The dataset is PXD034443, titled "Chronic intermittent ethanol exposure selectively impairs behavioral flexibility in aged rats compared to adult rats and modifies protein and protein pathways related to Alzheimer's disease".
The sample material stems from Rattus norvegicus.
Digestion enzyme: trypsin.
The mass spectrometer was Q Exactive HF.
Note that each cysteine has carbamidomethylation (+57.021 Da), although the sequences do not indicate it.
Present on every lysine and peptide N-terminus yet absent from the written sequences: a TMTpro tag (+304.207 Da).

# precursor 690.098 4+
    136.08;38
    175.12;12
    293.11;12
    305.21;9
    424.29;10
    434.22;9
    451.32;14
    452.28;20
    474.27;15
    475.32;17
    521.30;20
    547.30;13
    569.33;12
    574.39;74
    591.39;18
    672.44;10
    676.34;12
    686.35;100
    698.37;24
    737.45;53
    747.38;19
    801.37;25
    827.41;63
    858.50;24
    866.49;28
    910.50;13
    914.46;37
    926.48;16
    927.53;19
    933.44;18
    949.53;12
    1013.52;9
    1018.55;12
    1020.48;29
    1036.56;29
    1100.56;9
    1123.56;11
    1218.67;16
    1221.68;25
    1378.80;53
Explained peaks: 136.08 -> Y immonium | 175.12 -> y(1) | 305.21 -> intact tag | 434.22 -> y(3) | 547.30 -> y(4) | 569.33 -> b(2) | 676.34 -> y(5) | 698.37 -> b(3) | 747.38 -> y(6) | 827.41 -> b(4) | 926.48 -> b(5) | 933.44 -> y(8) | 1020.48 -> y(9) | 1123.56 -> b(7)-H2O
Possible sequences: {"TYEEVQSIINQQSGEAEICVR": "confident, 99%"}
Molecular formula: C110[13C]7H190N30[15N]2O42S | Theoretical neutral mass: 2756.3612 Da | Intensity explained: 30% | Backbone bonds with an ion: 11 of 20 | Organism: Rattus norvegicus | Residues whose order the peaks leave open: T1-Y2, Q6-Q12, G14-E15, C19-V20